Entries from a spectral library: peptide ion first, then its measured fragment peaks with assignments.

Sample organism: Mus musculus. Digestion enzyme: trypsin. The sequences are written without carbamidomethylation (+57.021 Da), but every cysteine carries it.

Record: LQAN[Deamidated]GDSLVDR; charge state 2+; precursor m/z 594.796
m=101.07 i=9 [Imm-Q]
m=102.06 i=5
m=110.07 i=12
m=120.08 i=25
m=129.10 i=33
m=130.09 i=7
m=131.12 i=37
m=136.08 i=31
m=143.12 i=3
m=147.11 i=8
m=155.08 i=4
m=157.13 i=33
m=158.09 i=4 [y1-NH3]
m=173.13 i=4
m=175.12 i=37 [y1]
m=185.13 i=9
m=187.14 i=5
m=197.13 i=6
m=200.10 i=4 [internal QA]
m=208.10 i=7
m=214.15 i=5 [a2]
m=215.14 i=5
m=219.15 i=4
m=225.12 i=18 [b2-NH3]
m=226.12 i=4
m=234.09 i=7
m=234.14 i=4
m=242.15 i=46 [b2]
m=254.11 i=7
m=272.12 i=6
m=276.17 i=19
m=288.08 i=7 [internal N[Deamidated]GD]
m=290.15 i=6 [y2]
m=299.14 i=9
m=313.19 i=6 [b3]
m=343.16 i=5
m=389.21 i=6 [y3]
m=402.70 i=5
m=414.19 i=4
m=467.22 i=4
m=502.29 i=4
m=529.25 i=15 [y10-H2O++]
m=562.29 i=7
m=562.80 i=11
m=577.27 i=3
m=582.27 i=5
m=589.33 i=25 [y5]
m=655.80 i=20
m=703.34 i=3
m=704.36 i=8 [y6]
m=728.40 i=5
m=741.82 i=27
m=761.38 i=26 [y7]
m=774.38 i=3
m=790.82 i=4
m=799.33 i=38
m=845.42 i=3
m=876.41 i=35 [y8]
m=878.39 i=4
m=929.42 i=5
m=934.50 i=4
m=947.44 i=100 [y9]
m=960.49 i=4
m=1058.47 i=14 [y10-NH3]
Reliability: 0.99

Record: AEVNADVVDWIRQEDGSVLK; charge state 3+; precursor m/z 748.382
m=101.07 i=5 [Imm-Q]
m=102.06 i=16 [Imm-E]
m=110.07 i=8
m=120.08 i=20
m=129.10 i=30 [y1-H2O]
m=130.09 i=10 [y1-NH3]
m=136.08 i=17
m=143.12 i=7
m=147.11 i=28 [y1]
m=155.08 i=16
m=158.09 i=6 [internal NA-CO]
m=159.09 i=11 [Imm-W]
m=171.11 i=5
m=173.09 i=58 [a2]
m=175.12 i=8
m=177.10 i=7
m=183.11 i=5
m=186.09 i=12 [internal NA]
m=201.09 i=100 [b2]
m=201.12 i=9
m=214.12 i=19 [internal VN]
m=215.14 i=5 [y4-NH3++]
m=229.12 i=7 [internal EV]
m=242.19 i=5 [y2-H2O]
m=260.20 i=27 [y2]
m=285.16 i=6 [internal VNA]
m=286.14 i=8 [internal ADV]
m=290.19 i=8
m=300.15 i=12 [b3]
m=301.11 i=7 [internal NAD]
m=342.20 i=12
m=383.15 i=7
m=400.18 i=10 [internal VNAD]
m=411.19 i=5
m=412.19 i=6
m=439.24 i=7
m=485.24 i=5 [b5]
m=489.27 i=9
m=499.25 i=5
m=503.32 i=23 [y5]
m=519.29 i=5
m=665.86 i=25 [y11++]
m=714.34 i=5
m=722.89 i=5
m=723.38 i=17 [y12++]
m=772.91 i=29 [y13++]
m=780.43 i=7
m=799.48 i=5
m=822.44 i=27 [y14++]
m=844.93 i=5
m=873.41 i=5
m=876.94 i=5
m=877.48 i=24
m=879.95 i=40 [y15++]
m=915.47 i=36 [y16++]
m=963.98 i=9 [y17-NH3++]
m=964.48 i=14 [y17-NH3++ isotope]
m=972.50 i=56 [y17++]
m=978.48 i=7
m=985.48 i=6
m=1013.52 i=9
m=1022.03 i=29 [y18++]
m=1178.58 i=5
m=1445.73 i=6 [y12]
Reliability: 0.99

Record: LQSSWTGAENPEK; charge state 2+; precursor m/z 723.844
m=120.08 i=1
m=129.10 i=2 [y1-H2O]
m=131.12 i=6
m=132.08 i=3
m=133.04 i=1
m=136.08 i=1
m=147.11 i=2 [y1]
m=171.08 i=1
m=171.11 i=1
m=175.12 i=4
m=216.10 i=1
m=225.12 i=3 [b2-NH3]
m=242.15 i=7 [b2]
m=255.14 i=1
m=272.13 i=2
m=283.14 i=1
m=323.10 i=1
m=329.18 i=2 [b3]
m=343.14 i=1
m=373.21 i=4 [y3]
m=386.23 i=2
m=487.25 i=2 [y4]
m=537.28 i=1
m=633.32 i=3
m=660.35 i=100
m=706.33 i=2
m=709.32 i=2
m=715.38 i=1
m=744.35 i=4 [y7]
m=812.39 i=1
m=813.39 i=2 [b8-H2O]
m=845.40 i=4 [y8]
m=1031.47 i=2 [y9]
m=1032.49 i=2
m=1118.51 i=2 [y10]
m=1119.51 i=2 [y10 isotope]
m=1174.53 i=3
m=1205.55 i=6 [y11]
m=1206.55 i=7 [y11 isotope]
Reliability: 0.99

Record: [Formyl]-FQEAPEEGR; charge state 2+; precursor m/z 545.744
m=101.07 i=20 [Imm-Q]
m=102.06 i=9 [Imm-E]
m=110.07 i=75
m=120.08 i=25 [Imm-F]
m=129.07 i=18
m=129.10 i=62
m=131.12 i=9
m=136.08 i=33
m=141.10 i=8
m=147.11 i=12
m=148.08 i=18 [a1]
m=155.09 i=12
m=158.09 i=9 [y1-NH3]
m=159.08 i=9
m=173.13 i=9
m=175.12 i=42 [y1]
m=176.07 i=14 [b1]
m=185.16 i=16
m=193.10 i=29
m=195.08 i=9
m=199.18 i=9
m=201.12 i=14
m=213.09 i=11
m=232.14 i=23 [y2]
m=241.08 i=23
m=242.15 i=14
m=249.10 i=10
m=249.16 i=10
m=258.11 i=9
m=266.12 i=19
m=276.14 i=12 [a2]
m=278.63 i=13
m=285.19 i=9
m=286.12 i=10 [b2-H2O]
m=290.15 i=10
m=294.14 i=16 [y5++]
m=304.13 i=52 [b2]
m=361.19 i=16 [y3]
m=379.21 i=10
m=415.16 i=13 [b3-H2O]
m=419.19 i=14
m=433.17 i=19 [b3]
m=436.23 i=11
m=490.28 i=10
m=492.29 i=9
m=551.26 i=9
m=556.25 i=19
m=587.27 i=100 [y5]
m=621.34 i=9
m=627.28 i=15
m=658.31 i=46 [y6]
m=707.35 i=14
m=714.31 i=32
m=717.39 i=18
m=787.36 i=34 [y7]
m=788.40 i=13
m=806.42 i=32
m=807.40 i=20
m=808.39 i=9
m=813.46 i=11
m=827.40 i=8
m=848.41 i=9
m=879.39 i=12
m=902.47 i=15
Reliability: 0.90